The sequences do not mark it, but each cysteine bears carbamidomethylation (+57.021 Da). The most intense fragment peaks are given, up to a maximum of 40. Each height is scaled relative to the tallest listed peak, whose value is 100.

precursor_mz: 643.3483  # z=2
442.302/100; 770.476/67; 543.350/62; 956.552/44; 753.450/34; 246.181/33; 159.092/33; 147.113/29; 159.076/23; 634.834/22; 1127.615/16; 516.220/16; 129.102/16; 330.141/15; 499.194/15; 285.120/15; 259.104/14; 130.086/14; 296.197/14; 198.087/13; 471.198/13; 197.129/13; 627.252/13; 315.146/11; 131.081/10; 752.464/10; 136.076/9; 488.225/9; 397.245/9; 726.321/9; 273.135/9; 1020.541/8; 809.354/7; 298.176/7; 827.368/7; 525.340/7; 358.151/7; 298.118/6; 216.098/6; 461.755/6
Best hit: ASGNWQVTPVVK (prob. 0.99)
Mods: none; Molecular formula: C58H92N16O17; Calculated mass: 1284.6826 Da; Backbone bonds with an ion: 8 of 11; From protein: Hypothetical lipoprotein (Fjoh_3314, A5FEP1); Position in protein: 205-216; Residues whose order the peaks leave open: A1-S2, Q6-V7, P9-V10
Explained peaks: 129.102 y1-H2O | 130.086 y1-NH3 | 131.081 a2 | 147.113 y1 | 159.076 b2 | 159.092 imm. W | 197.129 internal PV | 198.087 b3-H2O | 216.098 b3 | 246.181 y2 | 259.104 internal SGN | 296.197 internal PVV | 298.176 internal VTP | 315.146 internal WQ | 330.141 b4 | 358.151 internal GNW | 397.245 internal VTPV | 442.302 y4 | 488.225 a5 | 499.194 b5-NH3 | 516.220 b5 | 525.340 y5-H2O | 543.350 y5 | 627.252 b6-NH3 | 634.834 parent-NH3^2 | 726.321 b7-NH3 | 752.464 y7-H2O | 753.450 y7-NH3 | 770.476 y7 | 827.368 b8-NH3 | 956.552 y8 | 1127.615 y10

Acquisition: The analysed material came from Flavobacterium johnsoniae UW101. Conditions of this sample: strain: UW101; extract: SDS-PAGE gel bands, trypsin digest. The protease used was trypsin. Instrument for these spectra: Orbitrap Fusion Lumos.